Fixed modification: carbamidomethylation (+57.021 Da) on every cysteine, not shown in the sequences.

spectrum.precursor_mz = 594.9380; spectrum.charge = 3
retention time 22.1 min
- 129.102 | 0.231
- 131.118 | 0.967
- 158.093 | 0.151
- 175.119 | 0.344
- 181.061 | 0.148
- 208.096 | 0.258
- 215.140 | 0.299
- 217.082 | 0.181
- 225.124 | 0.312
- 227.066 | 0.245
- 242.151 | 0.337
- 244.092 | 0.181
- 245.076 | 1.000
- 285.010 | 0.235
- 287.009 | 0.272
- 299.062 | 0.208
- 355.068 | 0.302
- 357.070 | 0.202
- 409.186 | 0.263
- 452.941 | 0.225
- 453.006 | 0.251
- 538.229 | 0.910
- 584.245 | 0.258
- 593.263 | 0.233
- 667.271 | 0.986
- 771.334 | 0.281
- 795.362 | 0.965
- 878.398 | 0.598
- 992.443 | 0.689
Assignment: LQDEIQNM[Oxidation]KEEM[Dioxidation]AR - 0.35
Precursor neutral mass: 1781.792 Da
What each peak is:
- 129.102 | 0.231 ?
- 131.118 | 0.967 ?
- 158.093 | 0.151 y1-NH3
- 175.119 | 0.344 y1
- 181.061 | 0.148 ?
- 208.096 | 0.258 ?
- 215.140 | 0.299 ?
- 217.082 | 0.181 internal DE-CO
- 225.124 | 0.312 b2-NH3
- 227.066 | 0.245 internal DE-H2O
- 242.151 | 0.337 b2
- 244.092 | 0.181 internal QD
- 245.076 | 1.000 internal DE
- 285.010 | 0.235 ?
- 287.009 | 0.272 ?
- 299.062 | 0.208 ?
- 355.068 | 0.302 ?
- 357.070 | 0.202 ?
- 409.186 | 0.263 y3
- 452.941 | 0.225 ?
- 453.006 | 0.251 ?
- 538.229 | 0.910 y4
- 584.245 | 0.258 y9-NH3^2
- 593.263 | 0.233 ?
- 667.271 | 0.986 y5
- 771.334 | 0.281 y12^2
- 795.362 | 0.965 y6
- 878.398 | 0.598 y7-CH4SO
- 992.443 | 0.689 y8-CH4SO

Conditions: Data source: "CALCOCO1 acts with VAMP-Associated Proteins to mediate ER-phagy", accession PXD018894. Sampled organism(s): Homo sapiens. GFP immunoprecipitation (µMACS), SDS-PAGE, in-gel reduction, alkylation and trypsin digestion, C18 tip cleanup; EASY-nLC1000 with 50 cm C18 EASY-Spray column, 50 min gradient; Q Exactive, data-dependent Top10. Sample conditions: strain: Flp-In T-REx HEK293; material: cell lysate; genotype: stable expression of EGFP-CALCOCO1; treatment: bait: EGFP-CALCOCO1; extract: GFP immunoprecipitate. Proteolysis: trypsin. The mass spectrometer used was Q Exactive, with HCD as the fragmentation method.